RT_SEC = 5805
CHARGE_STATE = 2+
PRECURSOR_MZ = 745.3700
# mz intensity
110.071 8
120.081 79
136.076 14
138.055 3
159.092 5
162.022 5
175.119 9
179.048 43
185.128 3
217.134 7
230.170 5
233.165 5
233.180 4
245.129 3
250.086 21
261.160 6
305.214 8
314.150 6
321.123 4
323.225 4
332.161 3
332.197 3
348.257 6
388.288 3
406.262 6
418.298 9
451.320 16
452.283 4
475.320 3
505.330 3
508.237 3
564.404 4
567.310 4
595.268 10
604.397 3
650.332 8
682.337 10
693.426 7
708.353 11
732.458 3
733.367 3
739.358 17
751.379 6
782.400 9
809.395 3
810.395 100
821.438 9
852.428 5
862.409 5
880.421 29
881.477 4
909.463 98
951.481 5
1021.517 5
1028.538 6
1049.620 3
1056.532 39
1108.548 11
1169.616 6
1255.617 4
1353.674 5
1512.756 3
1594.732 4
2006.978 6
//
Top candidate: (+304.21)-FDDGAVFLAAC(+57.02), 99%
Molecular formula: C61[13C]7H101N13[15N]2O20S
Monoisotopic mass: 1488.7244 Da
Precursor mass error: +0.7 ppm
Explained intensity: 63%
Bonds covered: 10 of 10
Neutral mass: 1488.725 Da
Peptide ends: one end was not made by the enzyme
Ions assigned: 179.048 -> y(1)+ | 250.086 -> y(2)+ | 321.123 -> y(3)+ | 751.379 -> y(7)+ | 452.283 -> b(1)+ | 567.310 -> b(2)+ | 682.337 -> b(3)+ | 739.358 -> b(4)+ | 810.395 -> b(5)+ | 909.463 -> b(6)+ | 1056.532 -> b(7)+ | 1169.616 -> b(8)+ | 782.400 -> a(5)+ | 1028.538 -> a(7)+ | 185.128 -> internal-LA | 233.165 -> internal-FL-CO | 261.160 -> internal-FL | 332.197 -> internal-FLA | 120.081 -> immonium F | 305.214 -> cleaved tag

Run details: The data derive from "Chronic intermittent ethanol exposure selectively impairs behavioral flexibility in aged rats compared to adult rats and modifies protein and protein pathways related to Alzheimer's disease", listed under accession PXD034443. Material from Rattus norvegicus was analysed. Recorded for this sample: material: hippocampus; time: aged (70 weeks old at start); tmt mix: ethanol gavage and water gavage rats; fraction: 22. Protease used: trypsin. Acquisition instrument: Q Exactive HF.